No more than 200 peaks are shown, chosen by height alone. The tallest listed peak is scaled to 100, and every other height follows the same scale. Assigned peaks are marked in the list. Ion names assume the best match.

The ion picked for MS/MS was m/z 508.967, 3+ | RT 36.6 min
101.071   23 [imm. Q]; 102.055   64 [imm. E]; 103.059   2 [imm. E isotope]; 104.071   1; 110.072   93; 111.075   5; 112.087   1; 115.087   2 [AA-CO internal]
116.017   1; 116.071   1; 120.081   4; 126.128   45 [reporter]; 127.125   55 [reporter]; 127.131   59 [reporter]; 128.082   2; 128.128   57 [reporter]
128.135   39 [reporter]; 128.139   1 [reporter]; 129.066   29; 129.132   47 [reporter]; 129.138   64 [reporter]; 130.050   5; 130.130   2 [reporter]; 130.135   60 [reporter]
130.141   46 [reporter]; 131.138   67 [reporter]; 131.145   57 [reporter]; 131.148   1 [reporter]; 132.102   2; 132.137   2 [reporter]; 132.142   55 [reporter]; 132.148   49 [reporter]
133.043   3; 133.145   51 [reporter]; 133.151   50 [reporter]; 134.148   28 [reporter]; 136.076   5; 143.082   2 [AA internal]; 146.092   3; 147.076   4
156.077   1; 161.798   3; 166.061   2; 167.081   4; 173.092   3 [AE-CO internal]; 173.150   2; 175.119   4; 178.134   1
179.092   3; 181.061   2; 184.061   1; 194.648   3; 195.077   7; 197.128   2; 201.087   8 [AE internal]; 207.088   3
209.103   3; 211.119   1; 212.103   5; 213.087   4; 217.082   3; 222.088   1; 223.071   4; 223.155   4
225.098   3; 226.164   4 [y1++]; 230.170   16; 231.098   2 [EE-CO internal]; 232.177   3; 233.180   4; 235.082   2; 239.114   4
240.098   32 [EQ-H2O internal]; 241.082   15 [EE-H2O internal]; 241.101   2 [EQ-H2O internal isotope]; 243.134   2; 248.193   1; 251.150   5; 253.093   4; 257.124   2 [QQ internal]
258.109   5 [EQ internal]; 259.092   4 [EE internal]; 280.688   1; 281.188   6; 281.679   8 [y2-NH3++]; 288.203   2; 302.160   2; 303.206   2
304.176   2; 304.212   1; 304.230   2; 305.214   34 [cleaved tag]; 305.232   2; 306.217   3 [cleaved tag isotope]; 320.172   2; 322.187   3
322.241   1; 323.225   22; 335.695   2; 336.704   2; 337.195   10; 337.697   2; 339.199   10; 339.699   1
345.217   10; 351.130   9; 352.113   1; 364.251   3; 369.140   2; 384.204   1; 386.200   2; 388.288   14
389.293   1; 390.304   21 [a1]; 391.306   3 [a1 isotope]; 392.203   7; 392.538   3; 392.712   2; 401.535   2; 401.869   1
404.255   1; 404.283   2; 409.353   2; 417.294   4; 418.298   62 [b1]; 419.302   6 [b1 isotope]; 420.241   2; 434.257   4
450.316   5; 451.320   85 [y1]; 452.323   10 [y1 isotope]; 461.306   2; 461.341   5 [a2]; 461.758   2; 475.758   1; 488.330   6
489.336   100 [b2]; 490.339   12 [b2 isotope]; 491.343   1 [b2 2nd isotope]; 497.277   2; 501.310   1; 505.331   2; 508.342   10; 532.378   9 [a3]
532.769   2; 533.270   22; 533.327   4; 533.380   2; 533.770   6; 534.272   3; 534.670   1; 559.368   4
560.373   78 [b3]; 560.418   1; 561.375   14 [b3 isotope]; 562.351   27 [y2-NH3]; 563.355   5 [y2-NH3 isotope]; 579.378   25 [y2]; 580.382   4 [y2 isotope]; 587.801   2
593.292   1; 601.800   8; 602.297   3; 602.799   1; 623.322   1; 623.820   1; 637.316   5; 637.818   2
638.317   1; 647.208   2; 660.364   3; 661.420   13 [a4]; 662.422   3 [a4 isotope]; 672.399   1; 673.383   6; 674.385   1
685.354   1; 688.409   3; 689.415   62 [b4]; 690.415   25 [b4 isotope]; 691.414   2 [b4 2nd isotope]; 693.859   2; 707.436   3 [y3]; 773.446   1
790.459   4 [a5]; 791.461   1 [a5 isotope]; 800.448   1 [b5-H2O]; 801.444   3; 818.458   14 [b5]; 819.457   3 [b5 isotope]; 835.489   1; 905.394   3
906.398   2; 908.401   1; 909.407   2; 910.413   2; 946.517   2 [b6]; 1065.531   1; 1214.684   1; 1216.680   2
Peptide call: (+304.21)-LAAEEQQK(+304.21) (prob. 99%)
Mods: a TMTpro tag on the N-terminus and a TMTpro tag on K8; Elemental formula: C54[13C]14H115N13[15N]4O21; Intensity explained: 75%; Cleavages seen: 7 of 7; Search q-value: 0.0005; Species: Homo sapiens; Precursor neutral mass: 1523.879 Da; Residues the ladder does not order: none

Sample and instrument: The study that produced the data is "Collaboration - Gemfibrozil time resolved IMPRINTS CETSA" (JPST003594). organism=Homo sapiens. Sample conditions: strain: PC3; fraction: 8. Proteins were cut into peptides with trypsin. MS instrument: Q Exactive | fragmentation: HCD.